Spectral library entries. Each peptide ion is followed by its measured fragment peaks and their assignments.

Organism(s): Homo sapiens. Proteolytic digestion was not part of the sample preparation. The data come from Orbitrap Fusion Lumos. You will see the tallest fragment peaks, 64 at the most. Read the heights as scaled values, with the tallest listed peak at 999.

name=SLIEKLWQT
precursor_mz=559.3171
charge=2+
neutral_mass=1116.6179
mass height assignment
173.1292 999 a2
917.5125 911 y7
804.4284 591 y6
201.1242 473 b2
724.4747 396
798.4542 304
871.5433 277
1000.5864 277
675.3853 205 y5
1117.4221 201
900.4879 201 y7-NH3
827.3951 190
670.3954 181
229.1193 170
120.0813 164
684.4319 152 b6
714.3104 143
899.5018 125 y7-H2O
596.4155 122
484.3149 118 int. LIEK
129.1027 115
277.1196 113
998.5703 113 b8
314.2088 101 b3
870.5124 96 b7
118.0868 96
786.4180 90 y6-H2O
120.0660 87 y1
787.4035 86 y6-NH3
371.2305 84 int. IEK
685.3694 82
466.3041 81
495.2423 81
557.3104 74 int. EKLW
177.0877 72
355.2720 71
781.4277 70
854.5183 70
539.2664 70
707.4477 66
231.0985 66 y2-NH3
483.3310 66
159.0923 63 imm W
259.1087 63
230.1145 61 y2-H2O
315.1465 60 int. WQ
102.0554 59 y1-H2O
243.1348 57 int. IE
539.2999 57
215.1400 56 int. IE-CO
434.2050 55 y3
954.3583 54
940.4785 52
642.4001 50
242.1509 50
983.5612 48
1099.6215 47
687.4217 47
443.2517 44 b4
463.2408 41
713.3068 40
556.3269 40 int. KLWQ
799.3964 38
101.0714 38 imm Q
END
ID confidence: 0.99